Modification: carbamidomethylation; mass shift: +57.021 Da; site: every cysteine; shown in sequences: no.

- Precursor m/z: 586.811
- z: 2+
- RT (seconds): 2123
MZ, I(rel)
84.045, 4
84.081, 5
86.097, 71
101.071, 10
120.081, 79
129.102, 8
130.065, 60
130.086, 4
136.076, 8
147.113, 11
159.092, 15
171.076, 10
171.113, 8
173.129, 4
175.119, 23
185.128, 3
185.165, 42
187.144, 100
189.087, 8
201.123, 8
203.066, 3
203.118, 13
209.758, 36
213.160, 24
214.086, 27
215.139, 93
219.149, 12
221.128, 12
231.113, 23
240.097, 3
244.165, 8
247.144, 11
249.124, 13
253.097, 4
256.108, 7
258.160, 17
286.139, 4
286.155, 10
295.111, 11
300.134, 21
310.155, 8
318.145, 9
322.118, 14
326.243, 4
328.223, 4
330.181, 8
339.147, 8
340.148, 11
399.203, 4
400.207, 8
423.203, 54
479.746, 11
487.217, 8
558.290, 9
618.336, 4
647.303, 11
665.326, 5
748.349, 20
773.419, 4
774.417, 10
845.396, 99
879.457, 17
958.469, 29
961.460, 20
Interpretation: TILPTEEVDR
Chance of being right: 99%
Competing matches: none found
Elemental formula: C50H85N13O19
Explained intensity: 40%
Bond coverage: 5 of 9
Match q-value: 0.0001
Protein match: Sll0321 protein (sll0321, Q55639)
Location: 454-463
Residues whose order the peaks leave open: T1-I2, E6-D9
Peak assignments:
m/z 84.045: imm. E-H2O
m/z 86.097: imm. L/I
m/z 175.119: y_1
m/z 187.144: a_2
m/z 215.139: b_2
m/z 328.223: b_3
m/z 423.203: y_7++
m/z 479.746: y_8++
m/z 647.303: y_5
m/z 748.349: y_6
m/z 845.396: y_7

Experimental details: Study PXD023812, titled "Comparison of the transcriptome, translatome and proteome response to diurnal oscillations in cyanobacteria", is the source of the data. Organism of origin: Synechocystis sp. PCC 6803 substr. GT-I. Sample details: strain: PCC 6803 substrain GT-I; material: cells; medium: BG-11; setting: turbidostat photobioreactor, artificial day-night light regime, 7% CO2. Digest: trypsin. MS2 spectra: HCD, acquired on Q Exactive HF.